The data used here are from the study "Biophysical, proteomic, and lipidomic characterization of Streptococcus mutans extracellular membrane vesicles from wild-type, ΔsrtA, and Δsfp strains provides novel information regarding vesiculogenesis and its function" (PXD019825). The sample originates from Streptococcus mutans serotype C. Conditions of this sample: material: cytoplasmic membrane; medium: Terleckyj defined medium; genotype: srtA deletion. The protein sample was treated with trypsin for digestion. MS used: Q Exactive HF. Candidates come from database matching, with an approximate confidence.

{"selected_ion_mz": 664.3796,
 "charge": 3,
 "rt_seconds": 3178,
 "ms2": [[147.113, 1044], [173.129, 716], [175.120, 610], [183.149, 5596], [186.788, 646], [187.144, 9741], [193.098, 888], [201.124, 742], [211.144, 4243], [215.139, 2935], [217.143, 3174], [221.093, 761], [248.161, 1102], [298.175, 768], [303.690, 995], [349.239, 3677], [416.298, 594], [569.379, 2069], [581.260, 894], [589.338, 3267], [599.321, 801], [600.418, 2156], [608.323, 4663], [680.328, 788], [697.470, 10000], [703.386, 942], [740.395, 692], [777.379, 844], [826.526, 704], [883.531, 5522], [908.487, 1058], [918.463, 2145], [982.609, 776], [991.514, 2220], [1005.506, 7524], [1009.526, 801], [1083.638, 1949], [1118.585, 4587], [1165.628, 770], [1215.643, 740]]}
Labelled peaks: y1 (147.113) | y3 (416.298) | y5 (600.418) | y6 (697.470) | y6^2 (349.239) | y7 (826.526) | y8 (883.531) | y9 (982.609) | y10 (1083.638) | b2 (215.139) | b9 (908.487) | b10 (1009.526) | b12 (1165.628) | b3-H2O (298.175) | b10-H2O (991.514) | a2 (187.144) | int(VT-CO) (173.129) | int(VT) (201.124)
Shortlist: {"TITIGHEGVTVGEPAIIRK": "99%"}
Modified residues: none
Calculated monoisotopic mass: 1990.1211 Da
Precursor mass error: -2.1 ppm
Matched intensity: 49%
Backbone bonds with an ion: 9 of 18
Protein: Peptide synthetase (SMU_1345c, Q8DTJ2)
Species: Streptococcus mutans
Order not fixed by the main ion series: T1-I2, T3-V9, A15-I16, I17-R18
Further peaks fit a co-eluting peptide: LPLSSQNPMLTK, charge 2, m/z 664.87; its peaks: b2 (211.144) | y2 (248.161) | y5 (589.338) | y6 (703.386) | b7 (740.395) | y9 (1005.506) | y10 (1118.585) | y11 (1215.643)